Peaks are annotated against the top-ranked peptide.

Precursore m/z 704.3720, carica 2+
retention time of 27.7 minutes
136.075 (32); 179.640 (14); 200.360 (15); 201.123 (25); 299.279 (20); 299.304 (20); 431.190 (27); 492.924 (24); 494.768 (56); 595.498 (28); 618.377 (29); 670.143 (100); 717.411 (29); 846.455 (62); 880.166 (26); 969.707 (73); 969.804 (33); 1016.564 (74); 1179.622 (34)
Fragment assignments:
m/z 717.411: y_7
m/z 846.455: y_8 +E
m/z 1016.564: y_10 +GL
m/z 1179.622: y_11 +Y
m/z 431.190: b_4-H2O
m/z 201.123: a_2
m/z 136.075: Y immonium
Peptide call: EVYGLEGTEGLIK
ID confidence: 0.90
Monoisotopic mass: 1406.7293 Da | Precursor error: +0.1 ppm | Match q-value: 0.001 | Protein's organism: Spironucleus salmonicida | Measured neutral mass: 1406.729 Da

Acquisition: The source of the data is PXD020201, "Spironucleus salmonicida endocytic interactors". The biological source of the sample is Spironucleus salmonicida. Sample conditions: extract: native anti-HA co-immunoprecipitation eluate. Proteins were subjected to digestion with trypsin. The spectra were recorded on Orbitrap Fusion Lumos.